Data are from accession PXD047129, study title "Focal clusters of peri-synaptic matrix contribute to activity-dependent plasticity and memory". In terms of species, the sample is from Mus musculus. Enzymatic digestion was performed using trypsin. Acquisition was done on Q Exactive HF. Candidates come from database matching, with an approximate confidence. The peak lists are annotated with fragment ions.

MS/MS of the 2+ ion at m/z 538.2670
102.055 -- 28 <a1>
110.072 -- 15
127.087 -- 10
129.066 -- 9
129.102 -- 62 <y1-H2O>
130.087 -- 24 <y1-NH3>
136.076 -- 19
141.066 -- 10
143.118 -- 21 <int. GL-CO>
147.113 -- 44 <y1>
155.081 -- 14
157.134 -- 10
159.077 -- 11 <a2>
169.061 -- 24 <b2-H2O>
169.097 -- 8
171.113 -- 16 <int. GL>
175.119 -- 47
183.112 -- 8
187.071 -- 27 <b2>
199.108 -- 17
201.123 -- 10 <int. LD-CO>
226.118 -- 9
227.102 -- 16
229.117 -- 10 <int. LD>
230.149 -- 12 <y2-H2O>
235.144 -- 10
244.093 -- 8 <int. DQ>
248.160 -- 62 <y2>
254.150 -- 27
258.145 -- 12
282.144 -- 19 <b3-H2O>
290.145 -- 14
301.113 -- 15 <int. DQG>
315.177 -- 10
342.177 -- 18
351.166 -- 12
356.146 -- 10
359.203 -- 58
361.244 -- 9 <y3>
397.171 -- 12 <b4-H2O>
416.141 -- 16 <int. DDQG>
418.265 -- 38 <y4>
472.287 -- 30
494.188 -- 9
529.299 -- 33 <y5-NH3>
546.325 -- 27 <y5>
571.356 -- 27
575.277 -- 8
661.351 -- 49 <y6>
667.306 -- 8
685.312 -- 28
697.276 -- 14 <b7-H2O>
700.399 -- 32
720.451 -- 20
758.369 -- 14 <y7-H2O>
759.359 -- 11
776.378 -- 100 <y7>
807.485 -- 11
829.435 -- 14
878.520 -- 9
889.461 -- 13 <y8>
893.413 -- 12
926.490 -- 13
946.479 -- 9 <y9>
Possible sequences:
1. EGLDDQGLTK - confident
Calculated monoisotopic mass: 1074.5193 Da; Precursor mass error: +0.1 ppm; Matched intensity: 55%; Cleavages seen: 9 of 9; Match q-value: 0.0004; Organism: Mus musculus; Precursor neutral mass: 1074.519 Da; Stretches of unproven order: none